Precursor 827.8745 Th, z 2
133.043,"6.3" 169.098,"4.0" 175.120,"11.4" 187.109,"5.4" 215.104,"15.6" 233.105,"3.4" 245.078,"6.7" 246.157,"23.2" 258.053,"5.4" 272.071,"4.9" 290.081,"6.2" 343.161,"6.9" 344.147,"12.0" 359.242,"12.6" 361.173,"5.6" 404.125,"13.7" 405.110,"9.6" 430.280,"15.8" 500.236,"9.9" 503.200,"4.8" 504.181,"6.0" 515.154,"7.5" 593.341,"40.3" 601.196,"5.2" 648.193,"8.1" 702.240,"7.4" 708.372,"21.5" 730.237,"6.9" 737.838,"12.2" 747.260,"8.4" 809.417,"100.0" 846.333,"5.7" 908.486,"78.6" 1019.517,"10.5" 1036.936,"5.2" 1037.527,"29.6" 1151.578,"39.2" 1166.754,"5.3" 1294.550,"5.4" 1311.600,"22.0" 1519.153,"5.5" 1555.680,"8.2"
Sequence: VDEC[Carbamidomethyl]NEVTDYAIAR
Chance of being right: 99%
Mods: carbamidomethylation on C4; Molecular formula: C68H107N19O27S; Error: +2.4 ppm; Intensity explained: 86%; Bonds covered: 13 of 13; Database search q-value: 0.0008; Observed mass: 1653.734 Da; Order taken from the database: none
Fragment annotation:
* 133.04 = immonium C(cam)
* 175.12 = y1
* 187.11 = a2
* 215.10 = b2
* 245.08 = int. DE
* 246.16 = y2
* 272.07 = int. EC[Carbamidomethyl]-H2O
* 290.08 = int. EC[Carbamidomethyl]
* 343.16 = int. NEV
* 344.15 = b3
* 359.24 = y3
* 404.13 = int. EC[Carbamidomethyl]N
* 405.11 = int. DEC[Carbamidomethyl]
* 430.28 = y4
* 504.18 = b4
* 593.34 = y5
* 601.20 = b5-NH3
* 708.37 = y6
* 730.24 = b6-NH3
* 747.26 = b6
* 809.42 = y7
* 846.33 = b7
* 908.49 = y8
* 1019.52 = y9-H2O
* 1037.53 = y9
* 1151.58 = y10
* 1311.60 = y11
* 1555.68 = y13

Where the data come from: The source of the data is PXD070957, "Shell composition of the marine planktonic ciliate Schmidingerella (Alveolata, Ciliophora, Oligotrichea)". Recorded for this sample: organism: Schmidingerella; strain: SPMC 176; material: shells; medium: artificial seawater with f/2 medium, fed Heterocapsa triquetra and Isochrysis galbana; extract: proteinase K then trypsin digest. Protease: trypsin. Spectra were acquired by HCD fragmentation; the instrument was Q Exactive.